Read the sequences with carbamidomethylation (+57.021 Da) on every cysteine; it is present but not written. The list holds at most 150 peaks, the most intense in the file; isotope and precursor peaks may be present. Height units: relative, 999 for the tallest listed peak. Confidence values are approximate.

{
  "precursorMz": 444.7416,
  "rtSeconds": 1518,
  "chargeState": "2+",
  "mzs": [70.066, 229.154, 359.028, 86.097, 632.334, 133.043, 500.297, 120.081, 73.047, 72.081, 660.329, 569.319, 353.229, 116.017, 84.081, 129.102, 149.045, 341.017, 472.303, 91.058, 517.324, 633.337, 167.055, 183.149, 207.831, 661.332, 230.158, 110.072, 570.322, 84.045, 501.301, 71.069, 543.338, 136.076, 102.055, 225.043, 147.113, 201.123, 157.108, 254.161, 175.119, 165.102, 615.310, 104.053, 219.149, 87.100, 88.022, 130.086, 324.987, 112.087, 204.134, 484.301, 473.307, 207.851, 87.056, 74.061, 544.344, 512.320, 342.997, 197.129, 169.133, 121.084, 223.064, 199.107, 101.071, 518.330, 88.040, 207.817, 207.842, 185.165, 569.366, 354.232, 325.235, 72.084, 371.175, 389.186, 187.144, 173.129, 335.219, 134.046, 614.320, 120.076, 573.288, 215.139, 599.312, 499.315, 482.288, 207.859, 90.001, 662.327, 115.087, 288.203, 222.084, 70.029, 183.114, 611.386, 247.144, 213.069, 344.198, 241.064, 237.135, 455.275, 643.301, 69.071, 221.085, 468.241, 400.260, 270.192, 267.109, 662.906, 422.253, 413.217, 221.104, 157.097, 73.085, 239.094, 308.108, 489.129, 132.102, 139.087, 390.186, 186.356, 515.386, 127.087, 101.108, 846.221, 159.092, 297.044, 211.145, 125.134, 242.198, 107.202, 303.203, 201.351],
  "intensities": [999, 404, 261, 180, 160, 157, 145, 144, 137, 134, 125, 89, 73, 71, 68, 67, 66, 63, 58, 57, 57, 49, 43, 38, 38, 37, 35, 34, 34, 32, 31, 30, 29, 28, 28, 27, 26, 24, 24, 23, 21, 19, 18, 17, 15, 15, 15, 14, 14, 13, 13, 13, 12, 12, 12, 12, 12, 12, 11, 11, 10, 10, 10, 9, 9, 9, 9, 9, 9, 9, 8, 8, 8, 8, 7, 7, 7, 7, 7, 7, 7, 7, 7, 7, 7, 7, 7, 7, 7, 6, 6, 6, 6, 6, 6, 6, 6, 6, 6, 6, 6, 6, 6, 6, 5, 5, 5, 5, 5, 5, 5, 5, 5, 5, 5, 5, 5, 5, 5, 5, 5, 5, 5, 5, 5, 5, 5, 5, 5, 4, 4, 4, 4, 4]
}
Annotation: {"132.102": "y1", "229.154": "y2", "389.186": "y3", "254.161": "b2", "353.229": "b3", "500.297": "b4", "660.329": "b5", "211.145": "y2-H2O", "371.175": "y3-H2O", "237.135": "b2-NH3", "335.219": "b3-H2O", "482.288": "b4-H2O", "643.301": "b5-NH3", "325.235": "a3", "472.303": "a4", "632.334": "a5", "169.133": "internal PV-CO", "197.129": "internal PV", "219.149": "internal VF-CO", "247.144": "internal VF", "308.108": "internal FC", "344.198": "internal PVF", "70.066": "P immonium", "72.081": "V immonium", "86.097": "L/I immonium", "112.087": "R-NH3 immonium", "120.081": "F immonium", "133.043": "C(cam) immonium", "71.069": "P immonium isotope", "73.085": "V immonium isotope", "87.100": "L/I immonium isotope", "121.084": "F immonium isotope", "134.046": "C(cam) immonium isotope", "230.158": "y2 isotope", "354.232": "b3 isotope", "473.307": "a4 isotope", "501.301": "b4 isotope", "633.337": "a5 isotope", "661.332": "b5 isotope"}
Leading candidate: RPVFCPL
Posterior probability: 75%
Close rivals: n/a
Observed mass: 887.469 Da

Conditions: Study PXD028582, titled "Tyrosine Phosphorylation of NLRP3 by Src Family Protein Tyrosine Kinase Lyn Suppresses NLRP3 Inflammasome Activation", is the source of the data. Sample organism: Mus musculus. The digesting enzyme was trypsin. Data acquired on Q Exactive HF.